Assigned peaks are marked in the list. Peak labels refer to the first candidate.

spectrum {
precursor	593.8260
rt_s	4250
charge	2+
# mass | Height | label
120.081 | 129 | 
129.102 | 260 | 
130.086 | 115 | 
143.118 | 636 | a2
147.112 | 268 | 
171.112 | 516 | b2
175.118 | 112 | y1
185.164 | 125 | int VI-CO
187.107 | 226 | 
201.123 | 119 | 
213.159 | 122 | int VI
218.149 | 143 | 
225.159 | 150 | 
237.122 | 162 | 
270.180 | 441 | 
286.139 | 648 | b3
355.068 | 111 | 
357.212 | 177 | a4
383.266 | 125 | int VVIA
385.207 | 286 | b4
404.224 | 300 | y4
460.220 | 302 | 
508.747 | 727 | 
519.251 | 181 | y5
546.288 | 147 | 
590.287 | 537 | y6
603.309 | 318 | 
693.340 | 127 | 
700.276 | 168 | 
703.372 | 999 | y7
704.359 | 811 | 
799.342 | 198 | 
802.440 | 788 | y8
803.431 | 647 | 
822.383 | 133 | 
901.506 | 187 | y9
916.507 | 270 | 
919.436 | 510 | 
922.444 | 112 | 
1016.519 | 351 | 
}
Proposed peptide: GIDVVIADTAGR, confident, 99%
Modifications: none
Intensity explained: 45%
Protein match: Signal recognition particle receptor FtsY (ftsY, Q9KVJ6)
Residues: 269-280
Species: Vibrio cholerae
Measured neutral mass: 1185.637 Da
Stretches of unproven order: G1-I2, T9-G11

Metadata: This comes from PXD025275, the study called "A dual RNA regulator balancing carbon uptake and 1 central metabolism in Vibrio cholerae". Sample: Vibrio cholerae O1 biovar El Tor str. N16961. Protein digestion was performed with trypsin. The peptide ions were fragmented by HCD; the mass spectrometer was Q Exactive Plus.